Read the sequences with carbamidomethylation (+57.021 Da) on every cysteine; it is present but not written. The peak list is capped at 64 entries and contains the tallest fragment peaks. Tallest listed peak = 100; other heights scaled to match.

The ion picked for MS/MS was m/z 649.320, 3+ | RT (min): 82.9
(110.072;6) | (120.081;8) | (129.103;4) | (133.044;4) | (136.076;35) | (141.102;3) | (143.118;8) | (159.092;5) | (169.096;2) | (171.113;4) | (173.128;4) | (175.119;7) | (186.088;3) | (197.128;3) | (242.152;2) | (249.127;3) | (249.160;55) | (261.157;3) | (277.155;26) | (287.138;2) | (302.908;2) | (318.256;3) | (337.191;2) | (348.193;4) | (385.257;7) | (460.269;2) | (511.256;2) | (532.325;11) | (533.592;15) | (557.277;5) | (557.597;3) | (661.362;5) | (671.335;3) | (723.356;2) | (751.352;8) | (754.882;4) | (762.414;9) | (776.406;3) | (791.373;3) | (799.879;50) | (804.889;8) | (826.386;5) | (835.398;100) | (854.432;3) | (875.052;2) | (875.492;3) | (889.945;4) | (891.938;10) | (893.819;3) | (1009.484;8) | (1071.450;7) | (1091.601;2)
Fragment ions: 175.12 (y1); 385.26 (y3); 532.33 (y4); 661.36 (y5); 762.41 (y6); 875.49 (y7); 557.28 (y9^2); 671.34 (y11^2); 751.35 (y12^2); 799.88 (y13^2); 533.59 (y13^3); 835.40 (y14^2); 891.94 (y15^2); 277.16 (b2); 348.19 (b3); 1071.45 (b9); 791.37 (y13-NH3^2); 826.39 (y14-H2O^2); 249.16 (a2); 141.10 (internal AP-CO); 169.10 (internal AP); 120.08 (imm F); 133.04 (imm C(cam)); 136.08 (imm Y)
What it could be:
1. YIAPCLDSELTEFPLR, carrying a sodium ion in place of a proton (+21.982 Da) at an undetermined site	fairly high, 90%
Protein match: SPARC (Sparc, P07214); Position in protein: 150-165; Species: Mus musculus

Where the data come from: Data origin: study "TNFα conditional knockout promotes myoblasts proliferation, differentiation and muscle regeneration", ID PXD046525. Species of origin: Mus musculus. The sample: material: primary myoblasts; genotype: floxed control (Tnf flox); time: 2 days differentiation; extract: cytoplasmic protein fraction. Enzyme used for proteolysis: trypsin. Instrument and fragmentation method: Orbitrap Exploris 480, HCD.